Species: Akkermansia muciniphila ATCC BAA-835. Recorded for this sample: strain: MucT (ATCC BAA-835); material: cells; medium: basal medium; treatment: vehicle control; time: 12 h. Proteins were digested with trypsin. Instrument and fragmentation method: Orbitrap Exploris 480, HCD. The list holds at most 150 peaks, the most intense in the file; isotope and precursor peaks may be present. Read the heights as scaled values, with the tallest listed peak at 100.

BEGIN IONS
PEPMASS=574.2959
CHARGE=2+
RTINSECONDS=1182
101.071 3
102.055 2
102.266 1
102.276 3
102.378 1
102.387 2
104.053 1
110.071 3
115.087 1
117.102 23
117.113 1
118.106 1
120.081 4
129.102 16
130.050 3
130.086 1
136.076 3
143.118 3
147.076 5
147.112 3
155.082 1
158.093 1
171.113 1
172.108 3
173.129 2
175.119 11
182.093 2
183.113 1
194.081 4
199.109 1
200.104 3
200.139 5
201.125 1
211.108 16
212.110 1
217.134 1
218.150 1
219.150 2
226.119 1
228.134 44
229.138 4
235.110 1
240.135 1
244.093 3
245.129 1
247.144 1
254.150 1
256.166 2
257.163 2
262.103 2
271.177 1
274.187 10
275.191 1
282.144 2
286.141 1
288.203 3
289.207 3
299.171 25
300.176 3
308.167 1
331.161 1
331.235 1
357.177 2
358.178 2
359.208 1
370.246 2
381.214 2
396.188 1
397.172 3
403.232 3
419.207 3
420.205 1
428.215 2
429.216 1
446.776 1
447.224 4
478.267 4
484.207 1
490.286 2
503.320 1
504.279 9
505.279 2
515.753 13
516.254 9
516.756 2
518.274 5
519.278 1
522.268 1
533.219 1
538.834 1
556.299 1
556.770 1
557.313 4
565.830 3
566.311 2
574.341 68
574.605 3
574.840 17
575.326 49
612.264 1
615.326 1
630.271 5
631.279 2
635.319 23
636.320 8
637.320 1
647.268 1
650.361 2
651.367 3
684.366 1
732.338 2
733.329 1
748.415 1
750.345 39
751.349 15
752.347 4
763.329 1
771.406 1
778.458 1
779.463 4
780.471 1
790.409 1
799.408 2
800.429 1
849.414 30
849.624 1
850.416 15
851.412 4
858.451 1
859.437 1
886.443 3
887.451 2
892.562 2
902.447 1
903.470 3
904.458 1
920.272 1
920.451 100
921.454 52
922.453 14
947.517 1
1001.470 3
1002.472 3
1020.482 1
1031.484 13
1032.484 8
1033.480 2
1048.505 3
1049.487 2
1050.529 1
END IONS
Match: VQAVDMTEVR (high, 99%)
Chemical formula: C47H82N14O17S
Calculated mass: 1146.5703 Da
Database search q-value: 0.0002
Observed mass: 1146.577 Da
Residues whose order the peaks leave open: none
Annotated peaks: [(101.07, "immonium Q"), (102.06, "immonium E"), (104.05, "immonium M"), (143.12, "int AV-CO"), (158.09, "y1-NH3"), (171.11, "int AV"), (172.11, "int QA-CO"), (175.12, "y1"), (200.10, "int QA"), (200.14, "a2"), (211.11, "b2-NH3"), (212.11, "b2-NH3 isotope"), (228.13, "b2"), (229.14, "b2 isotope"), (257.16, "y2-NH3"), (271.18, "a3"), (274.19, "y2"), (275.19, "y2 isotope"), (282.14, "b3-NH3"), (286.14, "int AVD"), (299.17, "b3"), (300.18, "b3 isotope"), (381.21, "b4-NH3"), (403.23, "y3"), (504.28, "y4"), (505.28, "y4 isotope"), (515.75, "y9-H2O++"), (516.25, "y9-H2O++ isotope"), (516.76, "y9-H2O++ 2nd isotope"), (635.32, "y5"), (636.32, "y5 isotope"), (637.32, "y5 2nd isotope"), (732.34, "y6-H2O"), (750.35, "y6"), (751.35, "y6 isotope"), (752.35, "y6 2nd isotope"), (849.41, "y7"), (850.42, "y7 isotope"), (851.41, "y7 2nd isotope"), (902.45, "y8-H2O"), (920.45, "y8"), (921.45, "y8 isotope"), (922.45, "y8 2nd isotope"), (1031.48, "y9-NH3"), (1032.48, "y9-NH3 isotope"), (1033.48, "y9-NH3 2nd isotope"), (1048.51, "y9")]
Further peaks fit a co-eluting peptide: DFRVPPSSDQ [z=2] - y1 147.08, y2 262.10, b3 419.21, b4 518.27, y5 533.22, b5 615.33, y6 630.27, b7 799.41, b8 886.44, b9 1001.47